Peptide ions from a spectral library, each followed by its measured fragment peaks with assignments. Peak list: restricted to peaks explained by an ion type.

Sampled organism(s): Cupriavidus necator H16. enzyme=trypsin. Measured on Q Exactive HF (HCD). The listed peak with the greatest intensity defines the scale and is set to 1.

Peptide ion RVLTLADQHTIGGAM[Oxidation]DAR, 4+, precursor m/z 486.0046
907.431=0.201 <y9>
897.515=0.199 <b8>
843.428=0.166 <y9-CH4SO>
806.384=0.226 <y8>
769.456=0.283 <b7>
742.386=0.148 <y8-CH4SO>
717.396=0.199 <b14++>
693.298=0.340 <y7>
681.878=0.462 <b13++>
679.810=0.244 <y13++>
670.802=0.102 <y13-H2O++>
653.367=0.174 <b12++>
648.312=0.151 <y13-CH4SO++ isotope>
647.814=0.128 <y13-CH4SO++>
644.290=0.175 <y12++>
629.300=0.330 <y7-CH4SO>
583.393=0.522 <b5>
568.315=0.383 <b10++>
555.396=0.194 <a5>
517.791=0.126 <b9++>
508.217=0.364 <y4>
470.309=1.000 <b4>
452.298=0.500 <b4-H2O>
444.219=0.213 <y4-CH4SO>
369.261=0.338 <b3>
367.172=0.141 <internal QHT>
361.183=0.557 <y3>
256.177=0.126 <b2>
246.156=0.949 <y2>
187.071=0.204 <internal AD>
175.119=0.283 <y1>
159.076=0.140 <internal AD-CO>
ID confidence: 99%

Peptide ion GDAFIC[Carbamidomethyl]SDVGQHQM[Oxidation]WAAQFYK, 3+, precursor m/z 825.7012
1510.694=0.096 <y12>
1325.615=0.127 <y10>
1261.612=0.078 <y10-CH4SO>
1188.552=0.131 <y9>
1124.550=0.073 <y9-CH4SO>
1116.504=0.093 <y18++>
1060.501=0.138 <y8>
1042.971=0.372 <y17++>
1034.464=0.066 <y17-NH3++>
1011.471=0.236 <y17-CH4SO++ isotope>
1010.969=0.170 <y17-CH4SO++>
996.497=0.087 <y8-CH4SO>
986.428=1.000 <y16++>
977.917=0.189 <y16-NH3++>
977.421=0.083 <y16-H2O++>
954.428=0.473 <y16-CH4SO++>
913.457=0.117 <y7>
906.412=0.395 <y15++>
874.413=0.168 <y15-CH4SO++>
862.895=0.179 <y14++>
805.382=0.251 <y13++>
773.386=0.080 <y13-CH4SO++>
755.848=0.208 <y12++>
727.380=0.158 <y6>
723.850=0.069 <y12-CH4SO++>
663.310=0.093 <y10++>
656.340=0.180 <y5>
585.304=0.138 <y4>
504.246=0.146 <b5>
476.250=0.153 <a5>
457.245=0.288 <y3>
391.161=0.493 <b4>
373.150=0.075 <b4-H2O>
363.166=0.445 <a4>
363.097=0.147 <internal C[Carbamidomethyl]SD>
310.176=0.248 <y2>
274.122=0.101 <internal IC[Carbamidomethyl]>
244.093=0.974 <b3>
219.113=0.127 <internal AF>
216.098=0.097 <a3>
191.118=0.152 <internal AF-CO>
173.056=0.106 <b2>
ID confidence: 99%

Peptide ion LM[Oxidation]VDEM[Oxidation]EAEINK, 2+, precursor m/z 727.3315
1193.535=0.733 <y10>
1175.522=0.033 <y10-H2O>
1129.538=0.398 <y10-CH4SO>
1094.470=0.550 <y9>
1030.467=0.205 <y9-CH4SO>
1016.427=0.037 <b9-CH4SO>
979.436=0.163 <y8>
915.444=0.031 <y8-CH4SO>
850.400=0.053 <y7>
786.399=0.031 <y7-CH4SO>
703.360=0.106 <y6>
695.330=0.200 <precursor-CH4SO++>
574.320=0.121 <y5>
503.284=0.163 <y4>
491.183=0.032 <internal M[Oxidation]VDE>
475.226=0.071 <b4>
374.240=0.198 <y3>
360.195=0.091 <b3>
332.201=0.028 <a3>
296.197=0.045 <b3-CH4SO>
261.156=0.418 <y2>
261.127=1.000 <b2>
244.129=0.047 <y2-NH3>
197.129=0.176 <b2-CH4SO>
147.113=0.181 <y1>
130.086=0.047 <y1-NH3>
129.102=0.280 <y1-H2O>
ID confidence: 99%

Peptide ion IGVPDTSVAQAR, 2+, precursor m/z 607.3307
1100.570=0.058 <y11>
944.480=1.000 <y9>
927.452=0.020 <y9-NH3>
926.469=0.019 <y9-H2O>
847.427=0.299 <y8>
829.419=0.024 <y8-H2O>
732.400=0.427 <y7>
714.389=0.012 <y7-H2O>
631.352=0.200 <y6>
571.272=0.011 <internal PDTSVA>
544.320=0.125 <y5>
522.278=0.060 <y10++>
500.237=0.023 <internal PDTSV>
472.743=0.989 <y9++>
463.738=0.276 <y9-H2O++>
445.252=0.253 <y4>
401.166=0.042 <internal PDTS>
374.215=0.050 <y3>
357.697=0.020 <y7-H2O++>
314.134=0.117 <internal PDT>
296.123=0.014 <internal PDT-H2O>
270.181=0.094 <b3>
246.156=0.034 <y2>
242.186=0.011 <a3>
213.087=0.285 <internal PD>
197.128=0.024 <internal VP>
185.092=0.099 <internal PD-CO>
175.119=0.048 <y1>
171.113=0.327 <b2>
169.133=0.017 <internal VP-CO>
143.118=0.025 <a2>
101.071=0.014 <imm. Q>
86.097=0.182 <imm. L/I>
84.045=0.022 <imm. Q-NH3>
ID confidence: 99%

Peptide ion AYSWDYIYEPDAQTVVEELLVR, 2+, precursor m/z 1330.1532
2152.085=0.039 <y18>
2037.058=0.052 <y17>
1873.994=0.145 <y16>
1760.908=0.535 <y15>
1597.844=0.268 <y14>
1580.838=0.035 <y14-H2O isotope>
1579.834=0.032 <y14-H2O>
1468.801=1.000 <y13>
1451.794=0.017 <y13-H2O isotope>
1450.793=0.016 <y13-H2O>
1371.757=0.029 <y12>
1256.722=0.126 <y11>
1191.494=0.020 <b9>
1185.684=0.036 <y10>
1062.453=0.018 <b8>
1057.627=0.044 <y9>
956.577=0.021 <y8>
899.393=0.049 <b7>
881.381=0.048 <b7-H2O>
871.401=0.024 <a7>
857.509=0.064 <y7>
786.309=0.067 <b6>
768.298=0.052 <b6-H2O>
758.439=0.045 <y6>
758.316=0.027 <a6>
629.399=0.038 <y5>
623.246=0.069 <b5>
605.235=0.082 <b5-H2O>
552.209=0.069 <internal YSWD>
500.355=0.030 <y4>
490.208=0.020 <b4-H2O>
465.177=0.030 <internal WDY>
392.182=0.028 <internal DYI>
389.146=0.080 <internal SWD>
387.271=0.027 <y3>
322.140=0.040 <b3>
302.113=0.020 <internal WD>
293.113=0.015 <internal YE>
279.097=0.018 <internal DY>
277.155=0.025 <internal YI>
274.187=0.022 <y2>
274.118=0.029 <internal SW>
249.160=0.016 <internal YI-CO>
246.124=0.017 <internal SW-CO>
235.107=0.028 <b2>
207.113=0.023 <a2>
ID confidence: 99%

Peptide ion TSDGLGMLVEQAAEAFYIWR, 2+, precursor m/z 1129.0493
1784.887=0.471 <y15 isotope>
1783.885=0.371 <y15>
1727.864=0.186 <y14 isotope>
1726.867=0.129 <y14>
1596.826=0.558 <y13 isotope>
1595.823=0.467 <y13>
1578.803=0.044 <y13-NH3>
1483.741=0.820 <y12 isotope>
1482.737=0.802 <y12>
1383.670=1.000 <y11>
1366.658=0.096 <y11-H2O isotope>
1365.661=0.091 <y11-H2O>
1254.626=0.462 <y10>
1237.603=0.111 <y10-NH3>
1126.568=0.503 <y9>
1055.531=0.469 <y8>
1003.476=0.045 <b10>
984.494=0.227 <y7>
874.433=0.071 <b9>
855.451=0.321 <y6>
838.420=0.057 <y6-NH3>
784.415=0.202 <y5>
775.365=0.131 <b8>
757.355=0.172 <b8-H2O>
747.372=0.054 <a8>
662.281=0.154 <b7>
644.271=0.206 <b7-H2O>
637.346=0.283 <y4>
634.287=0.055 <a7>
531.240=0.086 <b6>
513.231=0.176 <b6-H2O>
474.282=0.194 <y3>
474.218=0.050 <b5>
456.209=0.095 <b5-H2O>
446.225=0.161 <a5>
361.198=0.322 <y2>
361.135=0.133 <b4>
359.174=0.039 <internal GLGM>
343.125=0.059 <b4-H2O>
302.153=0.096 <internal LGM>
260.087=0.047 <internal SDG>
228.134=0.042 <internal GLG>
175.119=0.198 <y1>
159.092=0.110 <imm. W>
ID confidence: 99%